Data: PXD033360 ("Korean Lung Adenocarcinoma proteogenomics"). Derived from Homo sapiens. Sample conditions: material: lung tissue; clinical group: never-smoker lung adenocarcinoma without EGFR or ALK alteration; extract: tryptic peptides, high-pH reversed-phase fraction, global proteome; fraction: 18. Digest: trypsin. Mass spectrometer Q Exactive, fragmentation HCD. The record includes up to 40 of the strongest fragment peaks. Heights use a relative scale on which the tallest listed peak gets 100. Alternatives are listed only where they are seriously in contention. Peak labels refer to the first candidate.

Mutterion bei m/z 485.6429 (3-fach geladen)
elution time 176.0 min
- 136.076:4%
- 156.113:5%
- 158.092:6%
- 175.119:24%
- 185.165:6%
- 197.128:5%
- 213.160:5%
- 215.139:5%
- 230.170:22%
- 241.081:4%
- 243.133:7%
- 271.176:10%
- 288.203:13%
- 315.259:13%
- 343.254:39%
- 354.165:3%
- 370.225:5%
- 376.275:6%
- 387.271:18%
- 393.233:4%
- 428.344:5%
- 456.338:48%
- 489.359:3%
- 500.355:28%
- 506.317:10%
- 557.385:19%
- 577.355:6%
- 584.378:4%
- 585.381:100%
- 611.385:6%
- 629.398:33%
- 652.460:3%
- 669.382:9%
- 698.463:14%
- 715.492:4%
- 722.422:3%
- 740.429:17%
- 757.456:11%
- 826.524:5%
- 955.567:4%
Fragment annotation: 158.092 y1-NH3 | 175.119 y1 | 185.165 internal LV-CO | 213.160 internal LV | 215.139 internal LE-CO | 230.170 tag ion | 243.133 internal LE | 271.176 y2-NH3 | 288.203 y2 | 315.259 a1 | 343.254 b1 | 370.225 y6-H2O++ | 387.271 y3 | 428.344 a2 | 456.338 b2 | 500.355 y4 | 557.385 a3 | 585.381 b3 | 611.385 y5-H2O | 629.398 y5 | 698.463 b4 | 740.429 y6-NH3 | 757.456 y6 | 826.524 b5 | 955.567 b6
Best candidate: [TMT6plex]-LLELQELVLR (confident)
Modified residues: a TMT 6/10/11-plex tag on the N-terminus
Molecular formula: C64[13C]4H120N15[15N]O18
Calculated mass: 1453.9071 Da
Precursor mass error: -0.2 ppm
Observed mass: 1453.907 Da
Residues the ladder does not order: none